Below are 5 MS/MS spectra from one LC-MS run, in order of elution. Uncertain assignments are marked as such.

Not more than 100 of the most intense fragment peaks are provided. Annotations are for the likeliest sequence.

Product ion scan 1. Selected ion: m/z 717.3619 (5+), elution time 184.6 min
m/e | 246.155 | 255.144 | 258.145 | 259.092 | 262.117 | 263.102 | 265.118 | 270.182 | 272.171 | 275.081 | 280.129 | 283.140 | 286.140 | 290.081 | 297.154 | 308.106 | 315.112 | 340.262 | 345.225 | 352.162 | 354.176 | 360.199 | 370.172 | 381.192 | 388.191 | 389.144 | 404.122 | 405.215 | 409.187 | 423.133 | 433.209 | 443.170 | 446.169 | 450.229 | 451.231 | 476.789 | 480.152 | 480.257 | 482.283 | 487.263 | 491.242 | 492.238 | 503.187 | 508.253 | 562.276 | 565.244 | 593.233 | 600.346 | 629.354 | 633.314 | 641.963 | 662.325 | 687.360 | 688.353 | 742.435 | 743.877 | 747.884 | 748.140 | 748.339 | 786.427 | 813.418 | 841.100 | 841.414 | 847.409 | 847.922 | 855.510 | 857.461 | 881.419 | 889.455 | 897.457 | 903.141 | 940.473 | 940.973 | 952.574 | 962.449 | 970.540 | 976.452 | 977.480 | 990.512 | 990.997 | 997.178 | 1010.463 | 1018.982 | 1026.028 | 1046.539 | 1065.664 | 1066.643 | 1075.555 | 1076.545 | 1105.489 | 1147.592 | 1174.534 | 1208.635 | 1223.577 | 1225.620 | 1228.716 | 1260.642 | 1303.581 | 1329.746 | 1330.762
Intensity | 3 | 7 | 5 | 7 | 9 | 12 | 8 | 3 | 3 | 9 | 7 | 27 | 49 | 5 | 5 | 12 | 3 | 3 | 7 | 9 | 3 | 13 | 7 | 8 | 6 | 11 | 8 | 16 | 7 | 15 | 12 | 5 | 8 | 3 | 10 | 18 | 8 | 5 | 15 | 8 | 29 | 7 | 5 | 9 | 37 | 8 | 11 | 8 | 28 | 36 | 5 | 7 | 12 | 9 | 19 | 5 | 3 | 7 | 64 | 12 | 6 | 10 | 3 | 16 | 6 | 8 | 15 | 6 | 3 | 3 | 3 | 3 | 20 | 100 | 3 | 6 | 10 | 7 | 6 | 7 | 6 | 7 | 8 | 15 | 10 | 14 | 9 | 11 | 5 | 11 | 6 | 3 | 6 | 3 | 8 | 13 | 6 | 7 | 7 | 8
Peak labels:
  345.225 y3 +LGR
  482.283 y4 +H
  629.354 y5 +F
  742.435 y6 +L
  855.510 y7 +L
  952.574 y8 +P
  476.789 y8++
  1065.664 y9 +L
  1228.716 y10 +Y
  1329.746 y11 +T
  1260.642 y22++
  286.140 b3 +GID
  433.209 b4 +F
  593.233 b5 +C[+57.0215]
  258.145 a3
  405.215 a4
  565.244 a5
  283.140 int PGQ
  315.112 int C[+57.0215]PG
  370.172 int PGQS
  423.133 int DFC[+57.0215]
  443.170 int C[+57.0215]PGQ
Candidate: GIDFC[+57.0215]PGQSVAGVTTHTQEEHTYLPLLFHLGR picked at isotope +2
Reliability: 0.75
Alternatives: GIDFC[+57.0215]PGQSVAGVTTHTQ[+0.9840]EEHTYLPLLFHLGR picked at isotope +1 (0.10)
Observed mass: 3581.773 Da (M+2 peak)

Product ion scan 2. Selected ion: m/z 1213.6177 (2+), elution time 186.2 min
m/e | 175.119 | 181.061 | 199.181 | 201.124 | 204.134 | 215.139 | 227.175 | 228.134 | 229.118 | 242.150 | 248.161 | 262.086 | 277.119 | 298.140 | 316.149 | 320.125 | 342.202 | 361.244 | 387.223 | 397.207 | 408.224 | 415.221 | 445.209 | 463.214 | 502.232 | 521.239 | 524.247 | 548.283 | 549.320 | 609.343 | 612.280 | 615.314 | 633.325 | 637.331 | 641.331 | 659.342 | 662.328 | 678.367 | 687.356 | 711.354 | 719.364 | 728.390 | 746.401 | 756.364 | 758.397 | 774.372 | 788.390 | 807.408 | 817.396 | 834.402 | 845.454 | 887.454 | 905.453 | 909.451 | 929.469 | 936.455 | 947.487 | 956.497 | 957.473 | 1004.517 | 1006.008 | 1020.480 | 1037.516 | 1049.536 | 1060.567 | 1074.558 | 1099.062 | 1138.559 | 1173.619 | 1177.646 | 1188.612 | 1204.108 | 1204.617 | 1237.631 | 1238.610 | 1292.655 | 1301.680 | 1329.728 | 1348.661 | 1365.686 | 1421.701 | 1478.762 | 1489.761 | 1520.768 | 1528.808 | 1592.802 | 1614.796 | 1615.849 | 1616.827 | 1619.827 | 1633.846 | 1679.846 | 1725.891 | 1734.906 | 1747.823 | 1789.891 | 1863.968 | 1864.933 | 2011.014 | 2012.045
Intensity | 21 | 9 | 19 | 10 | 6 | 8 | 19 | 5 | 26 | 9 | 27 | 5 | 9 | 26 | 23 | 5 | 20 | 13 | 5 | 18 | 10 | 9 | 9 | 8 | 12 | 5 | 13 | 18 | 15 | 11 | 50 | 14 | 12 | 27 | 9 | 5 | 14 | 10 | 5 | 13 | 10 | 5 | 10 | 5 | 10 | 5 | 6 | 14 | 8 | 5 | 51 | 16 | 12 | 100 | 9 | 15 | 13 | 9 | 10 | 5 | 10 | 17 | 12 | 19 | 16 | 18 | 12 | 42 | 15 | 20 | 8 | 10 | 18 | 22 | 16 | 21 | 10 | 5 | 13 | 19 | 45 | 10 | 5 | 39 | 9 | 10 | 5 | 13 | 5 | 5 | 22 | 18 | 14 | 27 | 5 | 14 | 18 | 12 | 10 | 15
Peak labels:
  248.161 y2 +TK
  361.244 y3 +L
  549.320 y5 +ST
  678.367 y6 +E
  807.408 y7 +E
  936.455 y8 +E
  1049.536 y9 +L
  1177.646 y10 +K
  1292.655 y11 +D
  1421.701 y12 +E
  711.354 y12++
  1520.768 y13 +V
  1633.846 y14 +L
  1734.906 y15 +T
  1863.968 y16 +E
  2011.014 y17 +F
  1006.008 y17++
  1099.062 y19++ +SV
  229.118 b2 +VE
  316.149 b3 +S
  415.221 b4 +V
  905.453 b8
  1004.517 b9 +V
  1489.761 b13
  1615.849 y14-H2O
  1616.827 y14-NH3
  298.140 b3-H2O
  397.207 b4-H2O
  774.372 b7-H2O
  887.454 b8-H2O
  201.124 a2
  387.223 a4
  1204.108 precursor-H2O++
  1204.617 precursor-NH3++
  342.202 int LVE
Candidate: VESVFETLVEDKLEEESTLTK picked at isotope +1
Reliability: 0.99
Intensity explained: 38% | Observed mass: 2425.221 Da (M+1 peak) | Residues whose order the peaks leave open: V1-E2, S17-T18, T20-K21

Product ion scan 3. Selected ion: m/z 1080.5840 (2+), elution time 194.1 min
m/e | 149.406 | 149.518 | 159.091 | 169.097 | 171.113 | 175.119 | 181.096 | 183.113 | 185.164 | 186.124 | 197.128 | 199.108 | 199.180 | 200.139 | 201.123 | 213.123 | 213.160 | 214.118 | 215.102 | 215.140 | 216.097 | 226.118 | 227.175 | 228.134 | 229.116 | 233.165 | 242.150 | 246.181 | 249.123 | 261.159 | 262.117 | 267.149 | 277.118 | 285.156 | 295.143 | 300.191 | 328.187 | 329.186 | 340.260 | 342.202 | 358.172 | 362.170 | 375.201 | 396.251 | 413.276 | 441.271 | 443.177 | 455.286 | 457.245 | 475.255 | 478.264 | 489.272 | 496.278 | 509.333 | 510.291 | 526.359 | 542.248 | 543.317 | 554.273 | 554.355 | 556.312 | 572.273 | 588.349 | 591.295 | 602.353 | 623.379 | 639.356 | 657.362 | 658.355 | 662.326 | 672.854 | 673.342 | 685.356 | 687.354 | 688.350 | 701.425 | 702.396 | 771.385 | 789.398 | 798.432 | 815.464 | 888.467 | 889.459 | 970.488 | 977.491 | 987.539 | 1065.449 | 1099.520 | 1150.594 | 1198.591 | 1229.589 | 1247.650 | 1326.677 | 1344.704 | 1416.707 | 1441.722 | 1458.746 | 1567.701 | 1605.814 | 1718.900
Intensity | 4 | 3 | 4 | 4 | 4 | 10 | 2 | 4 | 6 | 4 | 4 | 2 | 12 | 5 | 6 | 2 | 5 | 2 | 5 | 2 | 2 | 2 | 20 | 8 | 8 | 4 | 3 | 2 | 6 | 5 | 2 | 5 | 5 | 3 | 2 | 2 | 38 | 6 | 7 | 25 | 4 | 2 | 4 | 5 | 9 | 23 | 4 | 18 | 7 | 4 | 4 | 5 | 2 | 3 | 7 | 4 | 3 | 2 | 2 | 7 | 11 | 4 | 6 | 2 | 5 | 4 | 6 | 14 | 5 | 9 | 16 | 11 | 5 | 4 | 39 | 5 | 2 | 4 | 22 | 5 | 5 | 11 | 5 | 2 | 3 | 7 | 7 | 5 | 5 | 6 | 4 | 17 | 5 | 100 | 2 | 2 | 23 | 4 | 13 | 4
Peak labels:
  246.181 y2 +VK
  591.295 y5 +SEE
  688.350 y6 +P
  789.398 y7 +T
  888.467 y8 +V
  987.539 y9 +V
  1150.594 y10 +Y
  1247.650 y11 +P
  1344.704 y12 +P
  672.854 y12++
  1458.746 y13 +N
  1605.814 y14 +F
  1718.900 y15 +L
  215.102 b2 +VD
  328.187 b3 +L
  441.271 b4 +L
  554.355 b5 +L
  701.425 b6 +F
  815.464 b7 +N
  771.385 y7-H2O
  1441.722 y13-NH3
  798.432 b7-NH3
  300.191 a3
  413.276 a4
  526.359 a5
  171.113 int TP-CO
  181.096 int TP-H2O
  183.113 int VT-H2O
  199.108 int TP
  199.180 int LL-CO
  201.123 int VT
  227.175 int LL
  229.116 int DL
  233.165 int LF-CO
  261.159 int LF
  262.117 int FN
  340.260 int LLL
  342.202 int DLL
  375.201 int LFN
  443.177 int PSEE
  455.286 int DLLL
  457.245 int PPYV
  542.248 int PSEEV
  556.312 int PPYVV
  657.362 int PPYVVT
Candidate: VDLLLFNPPYVVTPSEEVK picked at isotope +1
Reliability: 0.99
Intensity explained: 69% | Observed mass: 2159.153 Da (M+1 peak) | Residues whose order the peaks leave open: V1-D2, S15-E17, V18-K19

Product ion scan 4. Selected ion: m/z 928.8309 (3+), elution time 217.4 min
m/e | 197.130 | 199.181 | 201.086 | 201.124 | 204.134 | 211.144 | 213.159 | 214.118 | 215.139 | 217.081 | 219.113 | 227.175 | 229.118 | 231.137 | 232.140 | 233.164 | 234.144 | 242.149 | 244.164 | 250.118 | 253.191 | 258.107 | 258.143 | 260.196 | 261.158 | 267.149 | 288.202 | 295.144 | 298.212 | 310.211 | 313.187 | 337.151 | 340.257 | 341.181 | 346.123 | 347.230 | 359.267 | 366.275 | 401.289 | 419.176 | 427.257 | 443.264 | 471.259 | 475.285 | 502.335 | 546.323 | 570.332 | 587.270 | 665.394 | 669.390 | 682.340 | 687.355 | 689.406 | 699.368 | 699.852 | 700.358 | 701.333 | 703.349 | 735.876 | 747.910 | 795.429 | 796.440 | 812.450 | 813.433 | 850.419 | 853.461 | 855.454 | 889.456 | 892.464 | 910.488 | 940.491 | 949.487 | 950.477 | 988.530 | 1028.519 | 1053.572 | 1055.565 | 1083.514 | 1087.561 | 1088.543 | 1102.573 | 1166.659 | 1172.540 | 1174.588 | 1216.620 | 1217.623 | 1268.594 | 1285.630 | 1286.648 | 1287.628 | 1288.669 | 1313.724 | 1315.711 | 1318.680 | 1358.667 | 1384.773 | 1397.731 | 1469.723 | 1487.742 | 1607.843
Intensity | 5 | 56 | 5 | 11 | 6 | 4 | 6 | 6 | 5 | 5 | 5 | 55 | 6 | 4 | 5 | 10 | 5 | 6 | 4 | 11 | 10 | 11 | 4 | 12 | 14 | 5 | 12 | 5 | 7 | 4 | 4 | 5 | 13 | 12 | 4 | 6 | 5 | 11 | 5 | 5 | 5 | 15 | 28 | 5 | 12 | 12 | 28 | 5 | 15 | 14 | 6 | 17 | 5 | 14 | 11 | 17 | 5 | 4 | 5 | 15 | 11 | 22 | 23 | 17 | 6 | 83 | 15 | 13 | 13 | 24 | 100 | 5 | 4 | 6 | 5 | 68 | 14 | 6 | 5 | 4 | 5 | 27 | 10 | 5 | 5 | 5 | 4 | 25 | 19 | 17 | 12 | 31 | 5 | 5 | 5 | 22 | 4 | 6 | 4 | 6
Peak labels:
  288.202 y2 +LR
  401.289 y3 +L
  502.335 y4 +T
  665.394 y5 +Y
  796.440 y6 +M
  853.461 y7 +G
  940.491 y8 +S
  1053.572 y9 +I
  1166.659 y10 +L
  1313.724 y11 +F
  1384.773 y12 +A
  227.175 b2 +LI
  298.212 b3 +A
  427.257 b4 +E
  699.368 b7 +SAN
  812.450 b8 +L
  1028.519 b10 +SE
  1285.630 b12 +EQ
  1469.723 b14 +LA
  682.340 b7-NH3
  795.429 b8-NH3
  1268.594 b12-NH3
  199.181 a2
  197.130 int TL-H2O
  201.086 int AE
  201.124 int LS
  215.139 int TL
  217.081 int ES
  219.113 int AF
  233.164 int FL-CO
  242.149 int QL
  258.107 int EQ
  258.143 int ISG
  261.158 int FL
  313.187 int QLA
  346.123 int SEE
Candidate: LIAESANLSEEQLAFLISGMYTLLR picked at isotope +2
Reliability: 0.99
Intensity explained: 55% | Observed mass: 2783.471 Da (M+2 peak) | Residues whose order the peaks leave open: S5-N7, S9-E10, E11-Q12, L24-R25

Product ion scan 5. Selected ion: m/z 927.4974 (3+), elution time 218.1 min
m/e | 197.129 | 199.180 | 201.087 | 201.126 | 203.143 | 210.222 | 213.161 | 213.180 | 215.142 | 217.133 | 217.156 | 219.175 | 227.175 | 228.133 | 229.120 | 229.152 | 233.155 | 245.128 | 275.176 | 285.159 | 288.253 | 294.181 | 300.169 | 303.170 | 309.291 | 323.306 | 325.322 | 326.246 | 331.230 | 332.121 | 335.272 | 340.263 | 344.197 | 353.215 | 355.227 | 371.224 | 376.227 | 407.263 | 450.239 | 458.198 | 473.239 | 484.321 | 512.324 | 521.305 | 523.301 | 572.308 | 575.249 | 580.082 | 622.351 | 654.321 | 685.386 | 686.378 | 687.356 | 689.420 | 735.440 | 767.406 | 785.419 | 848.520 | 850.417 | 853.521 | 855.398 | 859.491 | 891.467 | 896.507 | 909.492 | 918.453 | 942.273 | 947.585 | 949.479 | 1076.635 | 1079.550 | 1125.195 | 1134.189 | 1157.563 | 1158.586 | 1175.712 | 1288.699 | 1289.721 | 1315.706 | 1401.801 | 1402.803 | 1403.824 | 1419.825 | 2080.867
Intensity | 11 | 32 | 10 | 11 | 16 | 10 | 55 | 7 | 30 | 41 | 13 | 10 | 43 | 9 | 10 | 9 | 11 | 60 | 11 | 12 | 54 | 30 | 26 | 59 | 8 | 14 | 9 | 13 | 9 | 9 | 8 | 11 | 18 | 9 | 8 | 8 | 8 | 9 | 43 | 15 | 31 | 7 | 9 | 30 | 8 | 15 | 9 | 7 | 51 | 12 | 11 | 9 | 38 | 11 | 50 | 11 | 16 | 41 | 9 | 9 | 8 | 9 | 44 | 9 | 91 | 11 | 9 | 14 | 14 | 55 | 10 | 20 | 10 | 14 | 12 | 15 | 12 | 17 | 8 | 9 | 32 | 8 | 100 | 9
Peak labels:
  294.181 y2 +FK
  407.263 y3 +L
  521.305 y4 +N
  622.351 y5 +T
  735.440 y6 +L
  848.520 y7 +L
  947.585 y8 +V
  1076.635 y9 +E
  1175.712 y10 +V
  1419.825 y12 +PF
  458.198 b5
  785.419 b8 +TLI
  1157.563 b12
  303.170 y5-NH3++
  1401.801 y12-H2O
  1402.803 y12-NH3
  654.321 b7-H2O
  767.406 b8-H2O
  245.128 a3
  344.197 int PFV
  473.239 int PFVE
  572.308 int PFVEV
  685.386 int PFVEVL
Candidate: GTNNATLITAAEMAPFVEVLLTNLFK picked at isotope +2
Reliability: 0.99
Intensity explained: 41% | Observed mass: 2779.470 Da (M+2 peak) | Residues whose order the peaks leave open: G1-A5, T6-I8, T9-E12, M13-A14, P15-F16, F25-K26

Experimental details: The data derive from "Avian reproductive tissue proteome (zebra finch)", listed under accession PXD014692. Organism(s): Taeniopygia guttata. The study characterises the germline-restricted chromosome (GRC) of the zebra finch and tests whether GRC-linked gene paralogs are translated. Testes from seven males and ovaries from two females were analysed by gel-fractionated shotgun proteomics, searching for peptides specific to GRC-linked versus autosomal paralogs. The sample: run type: fraction series; extract: RIPA buffer protein extract, SDS-PAGE in-gel tryptic digest. The proteins were cleaved with trypsin. Run on Q Exactive, fragmented with HCD.